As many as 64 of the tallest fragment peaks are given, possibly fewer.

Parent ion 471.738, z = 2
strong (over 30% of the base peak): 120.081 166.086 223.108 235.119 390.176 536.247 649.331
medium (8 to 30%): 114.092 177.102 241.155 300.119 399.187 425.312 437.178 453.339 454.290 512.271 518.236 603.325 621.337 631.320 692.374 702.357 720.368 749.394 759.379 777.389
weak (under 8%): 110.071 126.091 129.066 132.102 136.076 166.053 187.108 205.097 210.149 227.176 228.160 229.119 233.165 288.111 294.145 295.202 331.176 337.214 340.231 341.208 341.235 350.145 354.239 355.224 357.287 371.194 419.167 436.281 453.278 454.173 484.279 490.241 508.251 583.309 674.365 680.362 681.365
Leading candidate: HPSDVLAGF (firm, 99%)
Mods: none
Monoisotopic mass: 941.4607 Da
Intensity explained: 66%
Bond coverage: 6 of 8
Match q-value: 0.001
Protein: Phospholipid phosphatase 3 (PLPP3, O14495)
Protein positions: 252-260
Observed mass: 941.461 Da
Peak annotations: 166.086 = y1 | 223.108 = y2 | 294.145 = y3 | 235.119 = b2 | 437.178 = b4 | 536.247 = b5 | 649.331 = b6 | 720.368 = b7 | 777.389 = b8 | 205.097 = y2-H2O | 419.167 = b4-H2O | 518.236 = b5-H2O | 631.320 = b6-H2O | 702.357 = b7-H2O | 759.379 = b8-H2O | 508.251 = a5 | 621.337 = a6 | 692.374 = a7 | 749.394 = a8 | 129.066 = internal AG | 300.119 = internal PSD | 399.187 = internal PSDV | 512.271 = internal PSDVL | 583.309 = internal PSDVLA | 110.071 = imm. H | 120.081 = imm. F

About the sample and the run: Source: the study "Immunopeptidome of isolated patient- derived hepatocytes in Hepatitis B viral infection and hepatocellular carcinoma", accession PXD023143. In terms of species, the sample is from Homo sapiens. The sample: extract: HLA-I bound peptides (immunoprecipitation). No digest: the peptides were measured without adding a protease. Acquired on Orbitrap Fusion Lumos with HCD.